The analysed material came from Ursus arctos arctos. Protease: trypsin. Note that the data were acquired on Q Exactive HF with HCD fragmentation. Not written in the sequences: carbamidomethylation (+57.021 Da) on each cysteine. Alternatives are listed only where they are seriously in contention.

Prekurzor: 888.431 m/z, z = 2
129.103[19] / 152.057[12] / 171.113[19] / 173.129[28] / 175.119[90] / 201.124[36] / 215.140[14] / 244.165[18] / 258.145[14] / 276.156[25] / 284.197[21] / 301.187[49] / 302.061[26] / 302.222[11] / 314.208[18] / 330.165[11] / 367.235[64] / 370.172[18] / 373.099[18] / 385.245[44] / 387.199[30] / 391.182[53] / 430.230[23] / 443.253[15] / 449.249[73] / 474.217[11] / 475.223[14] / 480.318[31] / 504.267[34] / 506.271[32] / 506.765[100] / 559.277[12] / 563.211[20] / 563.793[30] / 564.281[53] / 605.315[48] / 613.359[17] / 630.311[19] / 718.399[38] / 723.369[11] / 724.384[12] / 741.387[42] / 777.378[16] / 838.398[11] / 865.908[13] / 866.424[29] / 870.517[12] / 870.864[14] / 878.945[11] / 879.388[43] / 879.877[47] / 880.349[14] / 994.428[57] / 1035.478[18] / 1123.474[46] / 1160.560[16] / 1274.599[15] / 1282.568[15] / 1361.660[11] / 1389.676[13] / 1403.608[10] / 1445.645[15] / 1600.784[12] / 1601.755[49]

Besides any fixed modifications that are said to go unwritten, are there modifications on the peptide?
Yes, this peptide carries deamidation on N7.

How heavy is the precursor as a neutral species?
Take the m/z, subtract 1.00728, multiply what remains by 2, and you get 1774.847 Da.

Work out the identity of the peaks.
175.119 (y1), 387.199 (y3), 741.387 (y7), 449.249 (y8++), 506.765 (y9++), 564.281 (y10++), 201.124 (b2), 314.208 (b3), 879.388 (b8), 1035.478 (b9), 1389.676 (b13), 1601.755 (b15), 370.172 (y3-NH3), 1282.568 (y12-NH3), 1445.645 (y13-NH3), 173.129 (a2), 258.145 (int SGI)

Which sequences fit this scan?
TVIYGDN(+0.98)DRPSGIPDR [0.99]